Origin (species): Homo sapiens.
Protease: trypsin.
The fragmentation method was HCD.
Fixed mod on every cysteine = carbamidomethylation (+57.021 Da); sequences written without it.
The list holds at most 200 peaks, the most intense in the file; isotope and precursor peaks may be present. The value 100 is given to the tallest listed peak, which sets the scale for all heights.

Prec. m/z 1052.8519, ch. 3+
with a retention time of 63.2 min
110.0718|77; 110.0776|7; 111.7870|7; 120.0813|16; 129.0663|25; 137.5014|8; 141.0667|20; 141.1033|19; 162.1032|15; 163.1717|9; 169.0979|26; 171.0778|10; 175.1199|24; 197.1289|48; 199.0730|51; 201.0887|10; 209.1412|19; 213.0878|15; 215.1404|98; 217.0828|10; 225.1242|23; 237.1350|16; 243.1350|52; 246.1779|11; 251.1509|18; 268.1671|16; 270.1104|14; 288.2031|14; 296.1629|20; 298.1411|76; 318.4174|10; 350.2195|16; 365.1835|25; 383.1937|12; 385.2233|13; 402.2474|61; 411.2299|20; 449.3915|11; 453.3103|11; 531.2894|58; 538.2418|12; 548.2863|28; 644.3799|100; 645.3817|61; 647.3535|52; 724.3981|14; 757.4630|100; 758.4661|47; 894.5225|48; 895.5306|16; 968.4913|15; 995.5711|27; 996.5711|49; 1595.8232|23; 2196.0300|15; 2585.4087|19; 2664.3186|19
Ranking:
1. EIASEPAELHVSYAPDFGTM[Oxidation]THLLENLR, 90%
Explained intensity: 75%; Taxon: Homo sapiens; Order taken from the database: E1-I2, A3-M20
Peaks accounted for: immonium H = 110.0718, immonium F = 120.0813, internal-PA-CO = 141.1033, internal-PA = 169.0979, y(1)+ = 175.1199, internal-SE-H2O = 199.0730, internal-AE = 201.0887, internal-HV-CO = 209.1412, internal-PD = 213.0878, a(2)+ = 215.1404, internal-SE = 217.0828, b(2)-H2O+ = 225.1242, internal-HV = 237.1350, b(2)+ = 243.1350, internal-LH = 251.1509, y(2)+ = 288.2031, b(3)-H2O+ = 296.1629, internal-EPA = 298.1411, internal-LHV = 350.2195, b(4)-H2O+ = 383.1937, y(3)-NH3+ = 385.2233, y(3)+ = 402.2474, y(4)+ = 531.2894, internal-PAELH = 548.2863, y(5)+ = 644.3799, y(5)+ M+1 = 645.3817, internal-PAELHV = 647.3535, y(6)+ = 757.4630, y(6)+ M+1 = 758.4661, y(7)+ = 894.5225, y(7)+ M+1 = 895.5306, y(8)+ = 995.5711, y(14)-CH4SO+ = 1595.8232